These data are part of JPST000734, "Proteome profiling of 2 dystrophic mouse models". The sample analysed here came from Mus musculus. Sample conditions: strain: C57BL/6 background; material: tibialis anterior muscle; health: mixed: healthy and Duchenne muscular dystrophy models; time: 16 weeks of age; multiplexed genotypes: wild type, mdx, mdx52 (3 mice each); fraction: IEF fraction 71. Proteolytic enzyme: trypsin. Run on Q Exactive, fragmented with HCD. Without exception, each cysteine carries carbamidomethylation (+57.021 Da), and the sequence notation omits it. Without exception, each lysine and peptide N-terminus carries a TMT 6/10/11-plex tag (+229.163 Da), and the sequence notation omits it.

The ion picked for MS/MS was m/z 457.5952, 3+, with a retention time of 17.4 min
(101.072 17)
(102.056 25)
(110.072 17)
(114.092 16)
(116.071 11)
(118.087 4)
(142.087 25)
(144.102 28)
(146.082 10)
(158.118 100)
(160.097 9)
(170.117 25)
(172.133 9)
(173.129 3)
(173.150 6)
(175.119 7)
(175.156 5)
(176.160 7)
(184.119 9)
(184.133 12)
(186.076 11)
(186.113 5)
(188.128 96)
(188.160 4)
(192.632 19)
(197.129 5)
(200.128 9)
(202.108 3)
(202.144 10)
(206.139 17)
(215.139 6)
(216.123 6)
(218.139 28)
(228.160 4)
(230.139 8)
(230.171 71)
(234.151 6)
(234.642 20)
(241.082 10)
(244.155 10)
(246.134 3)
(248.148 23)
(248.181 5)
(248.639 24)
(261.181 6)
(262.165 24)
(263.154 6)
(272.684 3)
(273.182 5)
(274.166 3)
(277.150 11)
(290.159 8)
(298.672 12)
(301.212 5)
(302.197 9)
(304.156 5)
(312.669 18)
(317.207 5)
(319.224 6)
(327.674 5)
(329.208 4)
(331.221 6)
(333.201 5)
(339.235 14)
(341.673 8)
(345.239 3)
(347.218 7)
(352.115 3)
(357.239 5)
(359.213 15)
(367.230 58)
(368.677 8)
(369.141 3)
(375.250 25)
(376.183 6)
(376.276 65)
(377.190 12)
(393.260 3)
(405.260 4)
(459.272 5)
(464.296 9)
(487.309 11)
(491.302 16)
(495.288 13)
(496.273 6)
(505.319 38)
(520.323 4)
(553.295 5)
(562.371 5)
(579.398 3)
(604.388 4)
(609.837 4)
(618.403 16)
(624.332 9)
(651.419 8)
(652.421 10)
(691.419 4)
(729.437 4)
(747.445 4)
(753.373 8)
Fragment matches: y1 (376.276) | y2 (505.319) | y3 (618.403) | y4 (747.445) | b1 (367.230) | b1^2+ (184.119) | b2 (495.288) | b2^2+ (248.148) | b3 (624.332) | b3^2+ (312.669) | b4 (753.373) | b4^2+ (377.190) | y2-H2O (487.309) | y2-H2O^2+ (244.155) | y4-H2O (729.437) | b3-NH3^2+ (304.156) | b4-NH3^2+ (368.677) | a1 (339.235) | imm Q (101.072) | imm E (102.056) | imm H (110.072) | intact tag (230.171)
ID: HQEELEK [high]
Elemental formula: C54[13C]8H101N13[15N]2O19; Monoisotopic mass: 1369.7607 Da; Intensity explained: 34%; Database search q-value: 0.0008; From protein: Sodium channel protein type 4 subunit alpha (Scn4a, Q9ER60); Residues: 472-478; Measured neutral mass: 1369.764 Da; Residues whose order the peaks leave open: none